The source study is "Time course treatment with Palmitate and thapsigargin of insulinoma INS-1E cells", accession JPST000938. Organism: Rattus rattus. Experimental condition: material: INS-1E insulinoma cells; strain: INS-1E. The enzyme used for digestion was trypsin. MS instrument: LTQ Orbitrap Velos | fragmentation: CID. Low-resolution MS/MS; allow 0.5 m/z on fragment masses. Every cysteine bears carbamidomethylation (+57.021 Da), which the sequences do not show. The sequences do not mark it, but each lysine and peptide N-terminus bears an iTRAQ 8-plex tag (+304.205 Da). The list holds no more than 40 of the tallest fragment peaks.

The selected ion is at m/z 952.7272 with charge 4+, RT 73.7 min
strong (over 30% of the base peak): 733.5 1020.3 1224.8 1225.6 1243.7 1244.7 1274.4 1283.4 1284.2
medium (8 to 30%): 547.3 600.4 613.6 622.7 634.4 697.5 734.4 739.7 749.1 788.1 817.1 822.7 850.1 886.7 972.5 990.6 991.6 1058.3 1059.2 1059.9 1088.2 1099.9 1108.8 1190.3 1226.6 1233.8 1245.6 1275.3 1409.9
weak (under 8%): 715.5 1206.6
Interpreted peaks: y5 (547.3) | y6 +S (634.4) | y7 +V (733.5) | y10 +GTV (990.6) | y13 +PGV (1243.7) | y13^2 (622.7) | b7^2 (600.4) | b10^2 +PAE (749.1) | b12^2 +FQ (886.7) | b15^2 +IDD (1058.3) | b16^2 +T (1108.8) | b17^2 +Y (1190.3) | b18^2 +S (1233.8) | b19^2 +V (1283.4) | b22^2 +PGV (1409.9) | y10-H2O (972.5) | y16-H2O^2 (788.1) | b18-H2O^2 (1224.8) | b19-H2O^2 (1274.4) | y7+i (734.4) | y10+i (991.6) | y13+i (1244.7)
Likeliest peptide: TSYREEEPAEFQIDDTYSVPGVGTVVSGTTLR [strong]
Modifications: only the fixed ones | Monoisotopic mass: 3806.8793 Da | Precursor error: +0.1 ppm | Intensity explained: 60% | Bonds covered: 12 of 31 | Measured neutral mass: 3806.880 Da | Order not fixed by the main ion series: T1-E7, P8-E10, F11-Q12, I13-D15, P20-V22, G23-V25, G28-R32